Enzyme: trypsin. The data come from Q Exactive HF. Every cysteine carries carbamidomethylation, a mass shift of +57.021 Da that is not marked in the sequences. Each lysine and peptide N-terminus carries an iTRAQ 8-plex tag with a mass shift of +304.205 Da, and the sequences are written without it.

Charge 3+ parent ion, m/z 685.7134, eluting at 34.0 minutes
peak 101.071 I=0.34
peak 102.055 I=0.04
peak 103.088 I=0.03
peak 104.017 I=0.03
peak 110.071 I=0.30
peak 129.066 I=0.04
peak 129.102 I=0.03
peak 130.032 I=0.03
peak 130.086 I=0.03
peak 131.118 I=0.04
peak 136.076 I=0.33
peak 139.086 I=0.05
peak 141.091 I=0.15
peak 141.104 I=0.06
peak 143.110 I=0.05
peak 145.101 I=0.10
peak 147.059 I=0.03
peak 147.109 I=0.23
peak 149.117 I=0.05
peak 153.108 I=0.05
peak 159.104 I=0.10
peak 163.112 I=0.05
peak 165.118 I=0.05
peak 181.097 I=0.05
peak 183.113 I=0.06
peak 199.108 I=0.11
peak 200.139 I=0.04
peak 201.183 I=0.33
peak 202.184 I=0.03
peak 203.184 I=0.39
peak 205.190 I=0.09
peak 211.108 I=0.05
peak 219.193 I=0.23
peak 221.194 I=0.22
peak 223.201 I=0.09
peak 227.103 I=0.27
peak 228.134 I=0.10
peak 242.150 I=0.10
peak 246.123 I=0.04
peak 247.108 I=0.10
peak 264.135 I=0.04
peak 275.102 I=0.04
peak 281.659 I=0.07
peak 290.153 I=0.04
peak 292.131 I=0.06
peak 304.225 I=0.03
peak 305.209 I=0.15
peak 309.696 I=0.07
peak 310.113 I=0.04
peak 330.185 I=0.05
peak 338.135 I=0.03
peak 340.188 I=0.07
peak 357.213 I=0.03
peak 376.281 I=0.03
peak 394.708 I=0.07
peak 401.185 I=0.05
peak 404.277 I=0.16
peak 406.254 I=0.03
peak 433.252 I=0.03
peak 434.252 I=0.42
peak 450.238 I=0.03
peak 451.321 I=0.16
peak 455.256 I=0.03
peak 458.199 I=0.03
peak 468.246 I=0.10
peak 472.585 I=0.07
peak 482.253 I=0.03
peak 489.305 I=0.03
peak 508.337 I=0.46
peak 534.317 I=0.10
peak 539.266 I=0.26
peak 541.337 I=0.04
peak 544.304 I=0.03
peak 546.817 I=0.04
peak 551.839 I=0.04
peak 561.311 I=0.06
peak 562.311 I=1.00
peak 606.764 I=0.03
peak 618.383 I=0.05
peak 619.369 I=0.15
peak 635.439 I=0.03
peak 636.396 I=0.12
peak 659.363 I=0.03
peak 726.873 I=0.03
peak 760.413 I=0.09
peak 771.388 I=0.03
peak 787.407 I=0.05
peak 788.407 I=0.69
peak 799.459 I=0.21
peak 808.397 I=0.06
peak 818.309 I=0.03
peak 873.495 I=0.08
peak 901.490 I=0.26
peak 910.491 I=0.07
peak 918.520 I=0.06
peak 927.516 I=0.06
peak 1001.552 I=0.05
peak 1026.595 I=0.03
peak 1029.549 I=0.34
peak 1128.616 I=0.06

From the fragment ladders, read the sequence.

Neutral mass 2054.118 Da (precursor m/z 685.7134, 3+).

For the y series, read from the C-terminus and start from water plus a proton (19.018):
y1 451.321: +432.303 = K(+304.21)
y2 508.337: +57.016 = G
y3 636.396: +128.059 = Q
y4 799.459: +163.063 = Y
y5 927.516: +128.057 = Q
End of the y ladder to MH+: 1127.61 = residues not identified by this step

Reading the b ions from the N-terminus, with a proton (1.007) as the start:
b1 434.252: +433.245 = E with the terminal +304.21
b2 562.311: +128.059 = Q
b3 659.363: +97.052 = P
b4 788.407: +129.044 = E
b5 901.490: +113.083 = L/I
b6 1029.549: +128.059 = Q
b7 1128.616: +99.067 = V

The matched sequence, EQPELQVQYQGK, has a theoretical mass of 2054.126 Da. The steps do not tell L from I, so the letters chosen there are not shown by the ladders.

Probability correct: 99%
Labelled peaks:
101.071 → immonium Q
102.055 → immonium E
136.076 → immonium Y
199.108 → int PE-CO
200.139 → int QV-CO
227.103 → int PE
228.134 → int QV
242.150 → int LQ
305.209 → intact tag
340.188 → int PEL
406.254 → a1
434.252 → b1
451.321 → y1
468.246 → int QPEL
508.337 → y2
534.317 → a2
544.304 → b2-H2O
562.311 → b2
618.383 → y3-H2O
619.369 → y3-NH3
636.396 → y3
659.363 → b3
760.413 → a4
788.407 → b4
799.459 → y4
873.495 → a5
901.490 → b5
910.491 → y5-NH3
927.516 → y5
1001.552 → a6
1029.549 → b6
1128.616 → b7